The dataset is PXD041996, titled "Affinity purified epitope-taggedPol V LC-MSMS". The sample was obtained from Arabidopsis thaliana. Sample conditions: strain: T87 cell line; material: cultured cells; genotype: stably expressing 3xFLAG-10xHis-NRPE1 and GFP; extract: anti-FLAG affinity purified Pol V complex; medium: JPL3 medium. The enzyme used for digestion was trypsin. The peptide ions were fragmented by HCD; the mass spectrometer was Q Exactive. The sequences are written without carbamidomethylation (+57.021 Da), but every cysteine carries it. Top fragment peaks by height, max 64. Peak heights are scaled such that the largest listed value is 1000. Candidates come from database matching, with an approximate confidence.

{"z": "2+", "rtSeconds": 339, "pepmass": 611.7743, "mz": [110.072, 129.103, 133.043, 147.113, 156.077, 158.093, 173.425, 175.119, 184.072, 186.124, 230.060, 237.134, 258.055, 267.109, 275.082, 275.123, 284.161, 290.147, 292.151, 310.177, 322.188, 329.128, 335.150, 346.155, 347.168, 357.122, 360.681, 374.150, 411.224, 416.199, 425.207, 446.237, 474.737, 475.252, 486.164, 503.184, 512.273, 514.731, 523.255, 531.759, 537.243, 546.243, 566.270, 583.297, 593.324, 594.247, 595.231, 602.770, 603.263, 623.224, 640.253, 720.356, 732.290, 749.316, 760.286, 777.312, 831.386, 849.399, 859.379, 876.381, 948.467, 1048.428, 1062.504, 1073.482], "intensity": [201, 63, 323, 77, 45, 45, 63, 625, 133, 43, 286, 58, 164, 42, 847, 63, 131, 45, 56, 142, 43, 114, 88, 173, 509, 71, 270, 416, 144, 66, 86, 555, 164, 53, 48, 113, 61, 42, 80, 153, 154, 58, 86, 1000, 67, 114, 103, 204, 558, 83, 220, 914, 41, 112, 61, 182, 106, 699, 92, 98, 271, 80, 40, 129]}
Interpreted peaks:
y5 583.297
y6 720.356
b2 275.082
y7 849.399
y1 175.119
p-NH3 2+ 603.263
y4 446.237
y3 347.168
b3 374.150
a1 133.043
y8 948.467
y6 2+ 360.681
b5 640.253
p-H2O 2+ 602.770
H immonium 110.072
b6 777.312
a3 346.155
b2-NH3 258.055
y8 2+ 474.737
y9 2+ 531.759
a6 749.316
y7-H2O 831.386
b7 876.381
y5-NH3 566.270
y7 2+ 425.207
b5-NH3 623.224
b9 1048.428
b3-NH3 357.122
y7-H2O 2+ 416.199
int(HH) 275.123
b6-NH3 760.286
int(HV) 237.134
y5 2+ 292.151
b4-NH3 486.164
y2 290.147
y1-NH3 158.093
int(EH) 267.109
y9 1062.504
Sequence: CNVEHHVGDR [0.99]
Error: +2.6 ppm
Matched intensity: 80%
Observed mass: 1221.534 Da
Cleavage: one end was not made by the enzyme